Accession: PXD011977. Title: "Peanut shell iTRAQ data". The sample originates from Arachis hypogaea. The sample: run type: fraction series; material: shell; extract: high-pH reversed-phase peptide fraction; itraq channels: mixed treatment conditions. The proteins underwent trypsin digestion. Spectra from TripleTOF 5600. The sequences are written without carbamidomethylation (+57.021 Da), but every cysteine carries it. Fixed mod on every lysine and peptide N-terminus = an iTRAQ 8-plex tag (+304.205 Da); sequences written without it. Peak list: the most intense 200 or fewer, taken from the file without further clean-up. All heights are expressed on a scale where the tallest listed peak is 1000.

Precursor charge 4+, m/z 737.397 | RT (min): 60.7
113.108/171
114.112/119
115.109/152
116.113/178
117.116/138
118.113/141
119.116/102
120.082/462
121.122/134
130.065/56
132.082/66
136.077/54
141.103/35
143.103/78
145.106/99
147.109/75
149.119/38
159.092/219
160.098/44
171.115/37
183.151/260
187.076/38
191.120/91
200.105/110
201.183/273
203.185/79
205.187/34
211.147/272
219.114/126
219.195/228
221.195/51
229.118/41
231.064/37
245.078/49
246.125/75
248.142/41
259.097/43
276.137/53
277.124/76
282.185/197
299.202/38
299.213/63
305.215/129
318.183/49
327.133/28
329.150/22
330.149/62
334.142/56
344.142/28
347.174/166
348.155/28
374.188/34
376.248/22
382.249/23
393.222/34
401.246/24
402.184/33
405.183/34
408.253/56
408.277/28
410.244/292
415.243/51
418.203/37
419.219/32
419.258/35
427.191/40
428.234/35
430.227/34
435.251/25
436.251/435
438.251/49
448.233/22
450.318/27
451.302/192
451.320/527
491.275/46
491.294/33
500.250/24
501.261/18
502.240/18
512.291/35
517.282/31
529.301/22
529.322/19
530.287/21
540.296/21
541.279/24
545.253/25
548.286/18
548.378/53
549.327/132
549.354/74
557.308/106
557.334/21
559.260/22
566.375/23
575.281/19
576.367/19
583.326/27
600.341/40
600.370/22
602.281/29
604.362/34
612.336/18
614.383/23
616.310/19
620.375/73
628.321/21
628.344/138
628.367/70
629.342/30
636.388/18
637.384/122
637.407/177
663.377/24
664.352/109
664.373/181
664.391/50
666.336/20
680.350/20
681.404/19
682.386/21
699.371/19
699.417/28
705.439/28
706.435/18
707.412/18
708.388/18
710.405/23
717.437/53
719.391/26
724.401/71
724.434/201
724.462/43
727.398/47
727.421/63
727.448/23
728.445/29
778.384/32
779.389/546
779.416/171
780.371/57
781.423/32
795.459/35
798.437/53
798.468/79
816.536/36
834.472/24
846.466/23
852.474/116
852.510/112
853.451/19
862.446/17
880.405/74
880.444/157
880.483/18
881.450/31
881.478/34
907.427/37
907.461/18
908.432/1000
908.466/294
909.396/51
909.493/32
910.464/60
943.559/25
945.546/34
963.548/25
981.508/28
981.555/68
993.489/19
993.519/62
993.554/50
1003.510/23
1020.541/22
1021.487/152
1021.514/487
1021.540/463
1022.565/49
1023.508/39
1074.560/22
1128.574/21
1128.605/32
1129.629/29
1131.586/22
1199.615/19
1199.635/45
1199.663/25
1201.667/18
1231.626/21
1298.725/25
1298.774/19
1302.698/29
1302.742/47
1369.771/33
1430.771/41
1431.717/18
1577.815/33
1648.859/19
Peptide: MLDDEIPLAQFAVAFEGASWK
Confidence: 0.99
Formula: C122[13C]14H208N30[15N]2O38S; Calculated mass: 2945.5458 Da; Explained intensity: 41%; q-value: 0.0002; Neutral mass: 2945.559 Da
Ions assigned: 113.108 reporter ion | 114.112 reporter ion | 115.109 reporter ion | 116.113 reporter ion | 117.116 reporter ion | 118.113 reporter ion | 119.116 reporter ion | 121.122 reporter ion | 159.092 immonium W | 305.215 cleaved tag | 318.183 internal-FAV | 344.142 internal-LDD | 348.155 internal-AFE | 408.253 a1 | 436.251 b1 | 451.320 y1 | 491.275 y6²⁺ | 549.327 b2 | 557.308 internal-PLAQF | 620.375 y2-NH3 | 628.344 internal-PLAQFA | 629.342 internal-PLAQFA+i | 637.407 y2 | 664.373 b3 | 707.412 y3-NH3 | 724.434 y3 | 779.389 b4 | 795.459 y4 | 834.472 y5-H2O | 852.474 y5 | 908.432 b5 | 993.519 a6 | 1003.510 b6-H2O | 1021.514 b6 | 1128.605 y7 | 1199.615 y19²⁺ | 1199.635 y8 | 1298.725 y9 | 1302.698 b9 | 1430.771 b10 | 1577.815 b11 | 1648.859 b12